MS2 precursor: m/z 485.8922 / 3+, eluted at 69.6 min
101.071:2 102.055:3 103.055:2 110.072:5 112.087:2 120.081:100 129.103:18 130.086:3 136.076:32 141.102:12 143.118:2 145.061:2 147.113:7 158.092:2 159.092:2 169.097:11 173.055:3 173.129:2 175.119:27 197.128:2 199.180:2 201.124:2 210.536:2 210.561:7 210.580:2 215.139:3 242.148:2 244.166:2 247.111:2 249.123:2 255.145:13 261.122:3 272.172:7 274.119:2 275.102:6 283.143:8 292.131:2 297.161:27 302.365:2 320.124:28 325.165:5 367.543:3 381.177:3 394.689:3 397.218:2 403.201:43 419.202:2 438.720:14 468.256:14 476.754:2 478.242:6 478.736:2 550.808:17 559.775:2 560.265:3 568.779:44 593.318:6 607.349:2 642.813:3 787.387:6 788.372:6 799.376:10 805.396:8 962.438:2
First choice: DGFYPAPDFRDR
ID confidence: 99%
Runners-up: none found
Modified residues: none
Elemental formula: C66H90N18O20
Calculated monoisotopic mass: 1454.6579 Da
Mass error: -2.1 ppm
Share of listed intensity explained: 70%
Bonds covered: 6 of 11
Protein match: Ribosomal protein S6 kinase beta-1 (RPS6KB1, P23443)
Location: 8-19
Matched peaks:
175.119: y1
593.318: y4
297.161: y4^2
805.396: y6
403.201: y6^2
438.720: y7^2
568.779: y9^2
173.055: b2
320.124: b3
158.092: y1-17
787.387: y6-18
788.372: y6-17
394.689: y6-17^2
478.242: y8-18^2
478.736: y8-17^2
559.775: y9-18^2
560.265: y9-17^2
145.061: a2
292.131: a3
141.102: internal PA-28
169.097: internal PA
261.122: internal YP
381.177: internal PAPD
419.202: internal DFR
112.087: imm. R-17
120.081: imm. F
136.076: imm. Y

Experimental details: The sample was obtained from Homo sapiens. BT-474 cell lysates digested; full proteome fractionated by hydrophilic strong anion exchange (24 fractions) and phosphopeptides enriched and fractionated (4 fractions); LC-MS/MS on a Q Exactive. Recorded for this sample: material: cultured breast cancer cells. Digestion protease: trypsin. Fragmentation was done with HCD.